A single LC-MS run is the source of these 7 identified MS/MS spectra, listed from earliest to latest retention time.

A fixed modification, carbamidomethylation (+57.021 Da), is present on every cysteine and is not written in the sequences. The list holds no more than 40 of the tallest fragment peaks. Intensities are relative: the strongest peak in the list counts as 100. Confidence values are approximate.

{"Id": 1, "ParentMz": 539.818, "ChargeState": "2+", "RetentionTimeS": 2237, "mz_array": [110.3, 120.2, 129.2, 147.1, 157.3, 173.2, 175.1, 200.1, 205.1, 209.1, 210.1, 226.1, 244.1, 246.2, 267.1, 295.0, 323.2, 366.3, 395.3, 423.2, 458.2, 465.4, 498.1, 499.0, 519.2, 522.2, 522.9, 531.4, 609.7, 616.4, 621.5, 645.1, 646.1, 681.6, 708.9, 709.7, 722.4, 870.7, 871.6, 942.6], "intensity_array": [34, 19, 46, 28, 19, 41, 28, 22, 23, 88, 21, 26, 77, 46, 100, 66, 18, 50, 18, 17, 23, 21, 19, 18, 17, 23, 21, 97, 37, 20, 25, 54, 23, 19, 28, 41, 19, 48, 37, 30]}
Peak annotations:
y1-H2O	129.2
y1	147.1
b2	209.1
y2-H2O	226.1
y2	244.1
a4	395.3
b4	423.2
y8	870.7
Proposed peptide: HALTLLGEPK (90%)
Intensity explained: 25% | Observed mass: 1077.621 Da | Residues the ladder does not order: H1-A2, L3-T4, L5-E8

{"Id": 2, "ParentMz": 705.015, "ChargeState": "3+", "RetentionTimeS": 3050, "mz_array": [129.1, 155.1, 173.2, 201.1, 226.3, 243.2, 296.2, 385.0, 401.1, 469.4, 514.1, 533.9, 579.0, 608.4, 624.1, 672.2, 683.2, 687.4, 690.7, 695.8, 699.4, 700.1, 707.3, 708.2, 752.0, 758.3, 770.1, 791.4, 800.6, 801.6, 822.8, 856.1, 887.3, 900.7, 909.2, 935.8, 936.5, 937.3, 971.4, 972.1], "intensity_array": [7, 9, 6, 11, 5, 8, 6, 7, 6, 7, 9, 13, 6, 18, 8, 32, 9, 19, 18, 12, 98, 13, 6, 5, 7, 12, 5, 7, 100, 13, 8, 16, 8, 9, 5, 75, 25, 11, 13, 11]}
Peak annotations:
a2	173.2
b2	201.1
b3-H2O	296.2
b4	385.0
b5	514.1
y16 3+	533.9
y12 2+	608.4
y7	672.2
y14 2+	687.4
y15 2+	752.0
y16-H2O 2+	791.4
y16 2+	800.6
y17-H2O 2+	856.1
y18 2+	900.7
y10	971.4
Proposed peptide: EALAEPEGTPFSPDAAAAGRR (90%)
Intensity explained: 41% | Protein: Aminopeptidase N (pepN, A0AAX3WIH5) | Position in protein: 665-685 | Observed mass: 2112.023 Da | Residues the ladder does not order: E1-A2, G8-T9, P10-F11, S12-D14, A15-R21

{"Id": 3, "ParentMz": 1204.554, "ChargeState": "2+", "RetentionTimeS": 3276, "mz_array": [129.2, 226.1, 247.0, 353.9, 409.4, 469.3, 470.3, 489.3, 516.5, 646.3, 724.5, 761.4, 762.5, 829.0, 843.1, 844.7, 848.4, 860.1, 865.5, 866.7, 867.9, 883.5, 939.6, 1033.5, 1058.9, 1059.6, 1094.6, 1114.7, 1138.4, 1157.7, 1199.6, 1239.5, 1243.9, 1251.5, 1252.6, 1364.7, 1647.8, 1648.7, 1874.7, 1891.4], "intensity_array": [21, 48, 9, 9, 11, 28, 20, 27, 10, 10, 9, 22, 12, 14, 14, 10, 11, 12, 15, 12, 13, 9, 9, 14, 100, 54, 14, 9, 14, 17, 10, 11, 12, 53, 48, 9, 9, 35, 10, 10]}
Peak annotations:
y4	489.3
b5	646.3
b6	761.4
b6 13C	762.5
y18 2+	1058.9
b10	1157.7
y10	1251.5
y10 13C	1252.6
y11	1364.7
y14	1647.8
Proposed peptide: YEPKQDPSVIPVMCCDTVNR (90%)
Intensity explained: 39% | Observed mass: 2407.093 Da | Residues the ladder does not order: Y1-E2, P3-Q5, P7-V9, P11-D16, T17-R20

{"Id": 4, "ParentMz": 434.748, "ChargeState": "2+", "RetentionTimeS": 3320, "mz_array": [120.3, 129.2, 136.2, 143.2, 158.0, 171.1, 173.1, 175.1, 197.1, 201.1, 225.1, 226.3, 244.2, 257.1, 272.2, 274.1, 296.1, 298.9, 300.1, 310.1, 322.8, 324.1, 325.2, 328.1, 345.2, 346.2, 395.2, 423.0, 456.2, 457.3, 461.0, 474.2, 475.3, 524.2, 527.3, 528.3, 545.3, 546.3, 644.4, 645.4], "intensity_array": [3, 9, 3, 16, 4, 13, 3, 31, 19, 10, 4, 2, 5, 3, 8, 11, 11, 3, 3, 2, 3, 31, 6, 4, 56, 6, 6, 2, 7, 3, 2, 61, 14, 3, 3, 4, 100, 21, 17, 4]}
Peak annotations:
y1-NH3	158.0
y1	175.1
a2	197.1
b2	225.1
y2-NH3	257.1
y2	274.1
a3	296.1
y6 2+	322.8
b3	324.1
y3-NH3	328.1
y3	345.2
b4	395.2
y4-H2O	456.2
y4	474.2
y4 13C	475.3
b5	524.2
y5-H2O	527.3
y5-NH3	528.3
y5	545.3
y5 13C	546.3
y6	644.4
y6 13C	645.4
Proposed peptide: (pyro)-QIVAEAVR (99%)
Intensity explained: 81% | Protein: Protein-export protein SecB (secB, A0A1S1P824) | Position in protein: 123-130 | Observed mass: 867.481 Da | Residues the ladder does not order: Q1-I2

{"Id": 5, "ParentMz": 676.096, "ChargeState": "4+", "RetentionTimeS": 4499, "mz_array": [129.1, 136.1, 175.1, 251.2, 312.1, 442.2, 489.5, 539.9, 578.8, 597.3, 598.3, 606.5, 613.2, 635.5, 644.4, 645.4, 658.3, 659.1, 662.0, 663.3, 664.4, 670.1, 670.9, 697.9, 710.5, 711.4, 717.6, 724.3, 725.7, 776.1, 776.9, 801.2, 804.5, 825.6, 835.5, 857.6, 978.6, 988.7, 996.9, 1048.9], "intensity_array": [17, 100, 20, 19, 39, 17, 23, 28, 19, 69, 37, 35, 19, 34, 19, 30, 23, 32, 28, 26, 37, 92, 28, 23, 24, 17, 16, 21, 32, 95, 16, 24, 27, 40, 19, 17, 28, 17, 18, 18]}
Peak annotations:
imm. Y	136.1
y1	175.1
y2	312.1
y5	597.3
b5	606.5
b11 2+	662.0
y6	710.5
b13 2+	776.1
y13 2+	804.5
y7	825.6
b14 2+	857.6
y8	988.7
b16 2+	996.9
y17 2+	1048.9
Proposed peptide: NKLIHPYLDLDLDYYDLGVEHR (98%)
Intensity explained: 44% | Protein: Isocitrate dehydrogenase [NADP] (icd, A0A1S1P833) | Position in protein: 28-49 | Observed mass: 2700.355 Da | Residues the ladder does not order: N1-H5, P6-D9, L10-D11, L12-D13, G18-E20

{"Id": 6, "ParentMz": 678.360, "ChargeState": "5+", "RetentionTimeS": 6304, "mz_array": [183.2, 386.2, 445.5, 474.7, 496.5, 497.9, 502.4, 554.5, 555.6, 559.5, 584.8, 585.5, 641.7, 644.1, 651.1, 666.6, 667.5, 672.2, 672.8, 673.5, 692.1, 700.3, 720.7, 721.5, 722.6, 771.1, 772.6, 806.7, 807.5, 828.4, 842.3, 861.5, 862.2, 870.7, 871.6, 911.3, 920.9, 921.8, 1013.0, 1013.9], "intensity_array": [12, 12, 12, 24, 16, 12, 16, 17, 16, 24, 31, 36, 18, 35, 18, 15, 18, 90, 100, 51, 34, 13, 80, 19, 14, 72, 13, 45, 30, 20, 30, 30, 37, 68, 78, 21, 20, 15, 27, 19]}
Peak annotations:
y11 2+	584.8
y5	672.2
y13 2+	692.1
b8	700.3
y6 or b9	771.1
y16 2+	806.7
y7	828.4
y18 2+	870.7
y22 2+	1013.0
Proposed peptide: GAQEGADAAGPIGGIVGGAVGAATGTIGGILGVEDRPR (90%)
Intensity explained: 32% | Protein: DUF1236 domain-containing protein (BK022_06895, A0A1S1P7H2) | Position in protein: 32-69 | Observed mass: 3386.764 Da | Residues the ladder does not order: G1-A8, A9-V16, G17-V20, G21-A22, A23-G25, T26-I27, G28-L31, G32-V33, E34-R38

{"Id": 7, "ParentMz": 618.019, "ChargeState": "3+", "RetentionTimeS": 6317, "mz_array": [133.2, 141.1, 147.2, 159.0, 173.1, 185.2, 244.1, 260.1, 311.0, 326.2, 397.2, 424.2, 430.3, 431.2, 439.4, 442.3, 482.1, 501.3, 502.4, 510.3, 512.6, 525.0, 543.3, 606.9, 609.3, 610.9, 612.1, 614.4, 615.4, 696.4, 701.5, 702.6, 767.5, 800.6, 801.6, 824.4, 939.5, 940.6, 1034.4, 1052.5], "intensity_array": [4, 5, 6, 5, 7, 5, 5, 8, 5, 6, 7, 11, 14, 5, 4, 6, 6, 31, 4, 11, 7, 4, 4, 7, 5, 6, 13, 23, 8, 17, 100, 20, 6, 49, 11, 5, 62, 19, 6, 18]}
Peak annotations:
a2	141.1
y1	147.2
y2	260.1
b4	397.2
y4	430.3
y4 13C	431.2
y5	501.3
y5 13C	502.4
b5	510.3
y11 2+	543.3
b13-H2O 2+	610.9
precursor-H2O 3+	612.1
y6	614.4
y6 13C	615.4
b7	696.4
y7	701.5
y7 13C	702.6
b8	767.5
y8	800.6
y8 13C	801.6
b9	824.4
b10	939.5
b10 13C	940.6
b11	1052.5
Proposed peptide: APIDIGEAGDIVSIAGLLK (99%)
Intensity explained: 83% | Protein: Large ribosomal subunit assembly factor BipA (typA, A0A1S1P7R4) | Position in protein: 262-280 | Observed mass: 1851.035 Da | Residues the ladder does not order: A1-D4, G6-E7, G16-L17

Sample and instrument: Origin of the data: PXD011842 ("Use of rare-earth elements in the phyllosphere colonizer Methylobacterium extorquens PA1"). Sample organism: Methylorubrum extorquens PA1. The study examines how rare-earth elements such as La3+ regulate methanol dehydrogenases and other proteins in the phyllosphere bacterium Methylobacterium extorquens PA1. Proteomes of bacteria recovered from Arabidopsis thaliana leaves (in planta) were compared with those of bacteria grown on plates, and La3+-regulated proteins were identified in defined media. Conditions of this sample: strain: PA1; material: bacterial cells; setting: in planta (Arabidopsis thaliana phyllosphere). Digestion: trypsin. The instrument in this experiment was Orbitrap Fusion; ions were fragmented by HCD. Fragment masses are of low resolution, good to about 0.5 m/z.